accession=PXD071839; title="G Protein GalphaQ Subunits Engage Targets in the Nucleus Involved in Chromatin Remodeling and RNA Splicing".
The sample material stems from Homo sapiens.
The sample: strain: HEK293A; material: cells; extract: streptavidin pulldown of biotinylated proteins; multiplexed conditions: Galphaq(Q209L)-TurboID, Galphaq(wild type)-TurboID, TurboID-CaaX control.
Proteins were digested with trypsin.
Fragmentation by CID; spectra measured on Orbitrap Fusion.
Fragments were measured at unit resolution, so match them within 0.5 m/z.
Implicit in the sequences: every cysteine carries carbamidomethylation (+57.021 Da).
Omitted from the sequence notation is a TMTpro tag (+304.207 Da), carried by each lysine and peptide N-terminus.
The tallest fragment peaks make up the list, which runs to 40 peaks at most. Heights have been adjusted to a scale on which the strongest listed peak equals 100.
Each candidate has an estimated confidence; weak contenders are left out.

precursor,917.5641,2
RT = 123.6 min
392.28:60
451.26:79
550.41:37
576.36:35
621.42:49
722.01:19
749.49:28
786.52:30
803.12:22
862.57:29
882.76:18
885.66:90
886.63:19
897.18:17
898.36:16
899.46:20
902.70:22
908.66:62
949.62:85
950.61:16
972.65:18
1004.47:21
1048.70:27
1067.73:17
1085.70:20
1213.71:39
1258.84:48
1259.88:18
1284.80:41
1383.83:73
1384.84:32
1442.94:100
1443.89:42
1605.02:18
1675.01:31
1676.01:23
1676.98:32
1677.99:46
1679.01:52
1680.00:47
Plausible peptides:
#1 SPSPLVSLQAVK [almost certain]
Modifications: only the fixed ones
Calculated mass: 1833.1221 Da
Share of listed intensity explained: 74%
Taxon: Homo sapiens
Order taken from the database: P2-S3, P4-L5
Peak annotations:
392.28:60 "b1"
451.26:79 "y1"
550.41:37 "y2"
576.36:35 "b3"
621.42:49 "y3"
722.01:19 "y11(2+)"
749.49:28 "y4"
786.52:30 "b5"
803.12:22 "?"
862.57:29 "y5"
882.76:18 "?"
885.66:90 "b6"
886.63:19 "b6 M+1"
897.18:17 "?"
898.36:16 "?"
899.46:20 "?"
902.70:22 "?"
908.66:62 "parent-H2O(2+)"
949.62:85 "y6"
950.61:16 "y6 M+1"
972.65:18 "b7"
1004.47:21 "?"
1048.70:27 "y7"
1067.73:17 "b8-H2O"
1085.70:20 "b8"
1213.71:39 "b9"
1258.84:48 "y9"
1259.88:18 "y9 M+1"
1284.80:41 "b10"
1383.83:73 "b11"
1384.84:32 "b11 M+1"
1442.94:100 "y11"
1443.89:42 "y11 M+1"
1605.02:18 "?"
1675.01:31 "?"
1676.01:23 "?"
1676.98:32 "?"
1677.99:46 "?"
1679.01:52 "?"
1680.00:47 "?"